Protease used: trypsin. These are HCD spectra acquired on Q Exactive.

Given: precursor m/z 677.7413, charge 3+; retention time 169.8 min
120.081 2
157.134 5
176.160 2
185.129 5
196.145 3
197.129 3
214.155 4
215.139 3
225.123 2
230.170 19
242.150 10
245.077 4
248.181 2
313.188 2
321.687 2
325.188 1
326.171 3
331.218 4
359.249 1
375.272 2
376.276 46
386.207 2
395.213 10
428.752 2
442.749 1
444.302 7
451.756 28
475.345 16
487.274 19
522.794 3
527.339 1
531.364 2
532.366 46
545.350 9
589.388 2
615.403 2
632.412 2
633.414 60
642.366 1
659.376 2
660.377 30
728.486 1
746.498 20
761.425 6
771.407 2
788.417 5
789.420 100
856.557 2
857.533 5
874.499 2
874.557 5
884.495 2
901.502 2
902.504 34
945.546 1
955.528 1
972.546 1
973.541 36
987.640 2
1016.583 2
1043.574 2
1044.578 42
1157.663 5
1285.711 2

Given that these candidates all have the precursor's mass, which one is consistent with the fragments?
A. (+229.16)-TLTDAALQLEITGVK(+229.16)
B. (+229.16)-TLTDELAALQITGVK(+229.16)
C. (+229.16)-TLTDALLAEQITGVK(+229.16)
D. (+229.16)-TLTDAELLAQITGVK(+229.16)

Answer: B

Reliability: 99%
Ion assignments: {"internal LA-CO": 157.134, "internal LA": 185.129, "internal LT-H2O": 197.129, "internal LQ-CO": 214.155, "internal LT": 215.139, "tag ion": 230.170, "internal LQ": 242.150, "internal DE": 245.077, "internal ALQ": 313.188, "b1": 331.218, "y1-NH3": 359.249, "y1": 376.276, "b2": 444.302, "y2": 475.345, "b3-H2O": 527.339, "y3": 532.366, "b3": 545.350, "y4-H2O": 615.403, "y4": 633.414, "b4-H2O": 642.366, "b4": 660.377, "y5-H2O": 728.486, "y5": 746.498, "a5": 761.425, "b5-H2O": 771.407, "b5": 789.420, "y6-NH3": 857.533, "y6": 874.557, "b6-H2O": 884.495, "b6": 902.504, "a7": 945.546, "b7-H2O": 955.528, "b7": 973.541, "y7": 987.640, "a8": 1016.583, "b8": 1044.578, "b9": 1157.663, "b10": 1285.711}